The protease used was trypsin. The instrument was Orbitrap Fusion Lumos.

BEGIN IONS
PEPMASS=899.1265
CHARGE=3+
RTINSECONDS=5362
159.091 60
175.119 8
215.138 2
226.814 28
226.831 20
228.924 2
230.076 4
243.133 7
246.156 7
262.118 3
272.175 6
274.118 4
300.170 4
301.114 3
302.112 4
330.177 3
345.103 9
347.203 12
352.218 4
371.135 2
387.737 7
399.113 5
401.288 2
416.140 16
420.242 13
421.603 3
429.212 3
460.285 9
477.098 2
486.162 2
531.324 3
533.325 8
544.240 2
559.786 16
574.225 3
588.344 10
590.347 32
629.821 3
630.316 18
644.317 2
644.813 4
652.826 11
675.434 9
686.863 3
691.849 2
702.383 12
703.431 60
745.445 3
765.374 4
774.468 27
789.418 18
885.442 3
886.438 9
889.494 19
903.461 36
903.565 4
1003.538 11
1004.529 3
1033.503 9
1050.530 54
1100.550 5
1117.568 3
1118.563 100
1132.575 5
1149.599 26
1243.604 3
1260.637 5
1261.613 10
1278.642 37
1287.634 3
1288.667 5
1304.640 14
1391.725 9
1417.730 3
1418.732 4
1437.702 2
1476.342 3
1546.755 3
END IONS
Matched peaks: 159.09 is W immonium, 175.12 is y1, 215.14 is LT internal, 230.08 is DN internal, 243.13 is IE internal, 246.16 is y2, 262.12 is FN internal, 272.18 is WI-CO internal, 274.12 is DW-CO internal, 300.17 is WI internal, 301.11 is ADN internal, 302.11 is DW internal, 330.18 is y3-NH3, 345.10 is DND internal, 347.20 is y3, 416.14 is ADND internal, 420.24 is b1, 429.21 is WIE internal, 460.29 is y4, 531.32 is y5, 533.33 is b2, 544.24 is DWIE internal, 588.34 is y6, 590.35 is b3, 675.43 is a4, 702.38 is y7, 703.43 is b4, 774.47 is b5, 789.42 is y8, 885.44 is y9-H2O, 886.44 is y9-NH3, 889.49 is b6, 903.46 is y9, 1003.54 is b7, 1033.50 is y10-NH3, 1050.53 is y10, 1100.55 is b8-H2O, 1118.56 is b8, 1132.58 is y11-NH3, 1149.60 is y11, 1260.64 is y12-H2O, 1261.61 is y12-NH3, 1278.64 is y12, 1304.64 is b9, 1391.73 is y13, 1417.73 is b10, 1418.73 is b10 M+1, 1546.76 is b11
First choice: [+304.2071]-DLGIADNDWIEVFNSNGALTAR (confidence 0.99)
Chemical formula: C112[13C]7H184N30[15N]2O39; Calculated mass: 2694.3574 Da; Intensity explained: 81%; Bond coverage: 21 of 21; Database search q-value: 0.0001